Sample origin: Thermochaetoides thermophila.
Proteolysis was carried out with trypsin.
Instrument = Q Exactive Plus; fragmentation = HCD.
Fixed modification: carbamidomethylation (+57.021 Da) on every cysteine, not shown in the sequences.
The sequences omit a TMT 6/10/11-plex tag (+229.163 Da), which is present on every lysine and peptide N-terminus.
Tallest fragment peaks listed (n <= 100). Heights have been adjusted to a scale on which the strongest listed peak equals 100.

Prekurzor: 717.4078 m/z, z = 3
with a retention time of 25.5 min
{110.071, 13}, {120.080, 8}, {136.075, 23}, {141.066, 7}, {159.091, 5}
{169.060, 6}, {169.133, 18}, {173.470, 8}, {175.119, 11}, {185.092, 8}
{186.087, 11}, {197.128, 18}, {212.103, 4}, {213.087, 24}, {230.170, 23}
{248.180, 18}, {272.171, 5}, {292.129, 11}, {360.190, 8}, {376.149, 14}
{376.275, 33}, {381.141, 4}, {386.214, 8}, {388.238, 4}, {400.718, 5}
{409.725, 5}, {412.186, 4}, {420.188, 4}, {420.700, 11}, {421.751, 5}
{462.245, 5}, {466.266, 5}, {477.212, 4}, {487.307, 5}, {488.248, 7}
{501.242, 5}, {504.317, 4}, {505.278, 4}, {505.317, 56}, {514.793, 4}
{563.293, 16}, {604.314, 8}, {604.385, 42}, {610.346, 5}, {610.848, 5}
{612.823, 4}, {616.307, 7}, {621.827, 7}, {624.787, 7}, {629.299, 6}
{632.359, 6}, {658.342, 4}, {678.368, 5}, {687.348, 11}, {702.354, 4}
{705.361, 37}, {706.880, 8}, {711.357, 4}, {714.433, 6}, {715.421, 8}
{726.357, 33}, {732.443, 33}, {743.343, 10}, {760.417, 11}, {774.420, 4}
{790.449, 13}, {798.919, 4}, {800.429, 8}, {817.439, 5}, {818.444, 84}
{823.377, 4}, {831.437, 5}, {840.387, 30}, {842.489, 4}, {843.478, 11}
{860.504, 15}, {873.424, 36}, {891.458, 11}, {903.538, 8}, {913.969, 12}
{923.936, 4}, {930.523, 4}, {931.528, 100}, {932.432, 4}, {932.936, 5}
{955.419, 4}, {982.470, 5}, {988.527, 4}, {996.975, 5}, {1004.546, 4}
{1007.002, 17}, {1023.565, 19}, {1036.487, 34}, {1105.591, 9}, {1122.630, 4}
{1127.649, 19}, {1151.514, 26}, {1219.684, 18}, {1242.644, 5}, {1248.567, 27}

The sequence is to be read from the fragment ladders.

The precursor, m/z 717.4078 with charge state 3+, has neutral mass 2149.202 Da.

y series | from C-terminus | start H2O + H+ (19.018):
y1 376.275: +357.257 = K(+229.16)
y2 505.317: +129.042 = E
y3 604.385: +99.068 = V
y4 732.443: +128.058 = Q
y5 860.504: +128.061 = Q
y6 1023.565: +163.061 = Y
y7 1122.630: +99.065 = V
y8 1219.684: +97.054 = P
Step from the last y ion to MH+: 930.52 = residues left unassigned

b series, read from the N-terminus, starting from a proton (1.007):
b2 388.238: +387.231 = possibly A + S, or G + T, after taking off the terminal +229.16
b4 604.314: +216.076 = possibly D + T, or E + S
b5 705.361: +101.047 = T
b6 818.444: +113.083 = L/I
b7 931.528: +113.084 = L/I
b9 1127.649: +196.121 = possibly P + V

From these steps alone: (387.231 Da)(216.076 Da)TLLPVYQQVEK. Leu and Ile weigh the same, so both are written L.

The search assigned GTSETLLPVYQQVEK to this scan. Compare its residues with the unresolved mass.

[TMT6plex]-GT accounts for the 387.231 gap (calc. 387.232).
SE accounts for the 216.076 gap (calc. 216.075).
The whole peptide comes to 2149.204 Da, against 2149.202 measured.

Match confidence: firm, 99%
Interpreted peaks: 136.08 imm Y; 169.13 int. PV-CO; 197.13 int. PV; 230.17 intact tag; 292.13 int. YQ; 360.19 int. PVY; 376.28 y(1); 388.24 b(2); 420.19 int. YQQ; 421.75 y(5)-H2O++; 487.31 y(2)-H2O; 488.25 int. PVYQ; 505.32 y(2); 604.31 b(4); 604.39 y(3); 610.35 y(8)++; 610.85 y(8)++ isotope; 616.31 int. PVYQQ; 687.35 b(5)-H2O; 705.36 b(5); 714.43 y(4)-H2O; 715.42 y(4)-NH3; 732.44 y(4); 790.45 a(6); 800.43 b(6)-H2O; 818.44 b(6); 842.49 y(5)-H2O; 843.48 y(5)-NH3; 860.50 y(5); 903.54 a(7); 931.53 b(7); 1023.57 y(6); 1122.63 y(7); 1127.65 b(9); 1219.68 y(8)